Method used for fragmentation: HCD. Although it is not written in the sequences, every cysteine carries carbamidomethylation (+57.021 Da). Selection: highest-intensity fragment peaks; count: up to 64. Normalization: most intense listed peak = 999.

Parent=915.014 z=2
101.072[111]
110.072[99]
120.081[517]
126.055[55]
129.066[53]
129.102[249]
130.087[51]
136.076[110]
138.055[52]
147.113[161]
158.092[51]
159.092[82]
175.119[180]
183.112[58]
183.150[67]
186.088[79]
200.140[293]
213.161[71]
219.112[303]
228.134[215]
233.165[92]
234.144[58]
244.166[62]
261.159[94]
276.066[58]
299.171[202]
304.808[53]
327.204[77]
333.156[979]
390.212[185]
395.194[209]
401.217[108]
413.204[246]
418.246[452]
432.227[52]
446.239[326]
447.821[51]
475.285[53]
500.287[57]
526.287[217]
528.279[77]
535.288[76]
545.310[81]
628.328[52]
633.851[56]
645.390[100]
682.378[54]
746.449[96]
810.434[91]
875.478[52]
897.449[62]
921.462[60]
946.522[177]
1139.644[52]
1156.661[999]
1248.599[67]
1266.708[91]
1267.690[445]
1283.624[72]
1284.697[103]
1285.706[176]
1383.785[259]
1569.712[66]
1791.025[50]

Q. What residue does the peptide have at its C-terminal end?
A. The residue is lysine (K).

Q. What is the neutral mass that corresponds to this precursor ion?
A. 1828.013 Da, where the mass equals 2 times (m/z − 1.00728).

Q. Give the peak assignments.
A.
y1 +K 147.113
y2 +S 234.144
y4 +QL 475.285
y6 +GL 645.390
y7 +T 746.449
y8 +E 875.478
y9 +A 946.522
y11 +PL 1156.661
y12 +Q 1284.697
y13 +V 1383.785
b2 +FA 219.112
b3 +N 333.156
b4 +I 446.239
b5 +V 545.310
y1-H2O 129.102
y1-NH3 130.087
y11-NH3 1139.644
y12-H2O 1266.708
y12-NH3 1267.690
y12-H2O++ 633.851
b5-NH3 528.279
a4 418.246
internal AN-CO 158.092
internal AN 186.088
internal NI-CO 200.140
internal IV 213.161
internal NI 228.134
internal ANI 299.171
internal NIV 327.204
immonium Q 101.072
immonium F 120.081

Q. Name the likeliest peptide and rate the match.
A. FANIVQPLAETGLQLSK
Reliability: 0.99